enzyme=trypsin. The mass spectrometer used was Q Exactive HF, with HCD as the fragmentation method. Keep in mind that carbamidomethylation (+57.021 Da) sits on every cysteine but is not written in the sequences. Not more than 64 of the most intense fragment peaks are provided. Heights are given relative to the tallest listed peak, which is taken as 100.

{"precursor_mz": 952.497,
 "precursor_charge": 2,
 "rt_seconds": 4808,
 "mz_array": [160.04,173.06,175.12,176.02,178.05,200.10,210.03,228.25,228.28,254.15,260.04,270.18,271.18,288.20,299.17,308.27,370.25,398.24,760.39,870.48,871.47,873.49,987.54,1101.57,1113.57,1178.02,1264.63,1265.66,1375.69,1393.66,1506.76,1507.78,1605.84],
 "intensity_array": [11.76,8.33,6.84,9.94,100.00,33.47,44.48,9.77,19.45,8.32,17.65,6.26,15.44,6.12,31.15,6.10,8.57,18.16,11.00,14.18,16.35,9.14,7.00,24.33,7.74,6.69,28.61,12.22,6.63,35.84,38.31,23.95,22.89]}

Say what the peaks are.
y1 +R 175.12, y2 +L 288.20, y6 760.39, y7 +L 873.49, y8 +N 987.54, y9 +N 1101.57, y10 +Y 1264.63, y11 +E 1393.66, y12 +I 1506.76, y13 +V 1605.84, b3 +GAA 200.10, b4 +V 299.17, b5 +V 398.24, y2-17 271.18, a5 370.25, int AVV 270.18

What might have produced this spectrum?
GAAVVIEYNNLNEQTLR
Match confidence: 99%

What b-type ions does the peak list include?
b3, b4 and b5.